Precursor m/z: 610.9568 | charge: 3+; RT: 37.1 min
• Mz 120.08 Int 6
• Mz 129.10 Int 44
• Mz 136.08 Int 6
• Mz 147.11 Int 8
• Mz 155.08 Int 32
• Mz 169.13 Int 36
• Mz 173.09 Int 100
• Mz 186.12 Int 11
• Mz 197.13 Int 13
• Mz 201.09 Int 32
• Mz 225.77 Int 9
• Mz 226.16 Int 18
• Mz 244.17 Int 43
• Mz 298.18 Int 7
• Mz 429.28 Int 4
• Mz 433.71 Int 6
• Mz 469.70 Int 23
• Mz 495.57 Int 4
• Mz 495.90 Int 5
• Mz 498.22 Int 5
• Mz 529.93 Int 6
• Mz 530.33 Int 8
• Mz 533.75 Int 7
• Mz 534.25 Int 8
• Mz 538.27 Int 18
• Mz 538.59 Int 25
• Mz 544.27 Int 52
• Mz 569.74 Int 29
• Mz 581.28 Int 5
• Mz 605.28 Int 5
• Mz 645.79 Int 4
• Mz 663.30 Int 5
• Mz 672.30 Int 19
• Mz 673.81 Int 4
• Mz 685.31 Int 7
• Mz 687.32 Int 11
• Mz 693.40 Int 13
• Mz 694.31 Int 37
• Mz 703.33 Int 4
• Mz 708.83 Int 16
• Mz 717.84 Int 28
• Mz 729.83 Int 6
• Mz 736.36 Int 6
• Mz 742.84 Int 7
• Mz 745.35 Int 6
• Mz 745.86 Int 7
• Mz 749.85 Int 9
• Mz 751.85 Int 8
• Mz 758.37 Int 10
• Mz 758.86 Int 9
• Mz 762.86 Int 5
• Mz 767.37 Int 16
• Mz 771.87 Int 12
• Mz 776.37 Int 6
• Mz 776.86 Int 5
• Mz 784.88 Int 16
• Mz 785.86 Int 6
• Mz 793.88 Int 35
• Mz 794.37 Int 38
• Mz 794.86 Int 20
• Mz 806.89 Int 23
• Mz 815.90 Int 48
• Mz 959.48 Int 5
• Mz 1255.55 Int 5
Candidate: AEPVTWTSLDYTGKPK plus a calcium ion in place of two protons (+37.947 Da), site not determined [90%]
Precursor neutral mass: 1829.849 Da
Annotation: a2 at 173.09, y14^3+ at 544.27, y14^2+ at 815.90, y1-H2O at 129.10, y2 at 244.17, b2 at 201.09, y12^2+ at 717.84, y14-H2O^2+ at 806.89, y2-H2O at 226.16, y13^2+ at 767.37, y12-H2O^2+ at 708.83, y6 at 693.40, y13-H2O^2+ at 758.37, y13-NH3^2+ at 758.86, y1 at 147.11, y5 at 530.33, internal-PVT at 298.18, immonium Y at 136.08, parent-NH3^3+ at 605.28, y4 at 429.28

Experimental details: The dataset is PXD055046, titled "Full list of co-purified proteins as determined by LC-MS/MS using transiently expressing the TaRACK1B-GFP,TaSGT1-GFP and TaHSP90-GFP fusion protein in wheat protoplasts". Sample: Triticum aestivum. Enzyme used for proteolysis: trypsin. The experiment used HCD for fragmentation.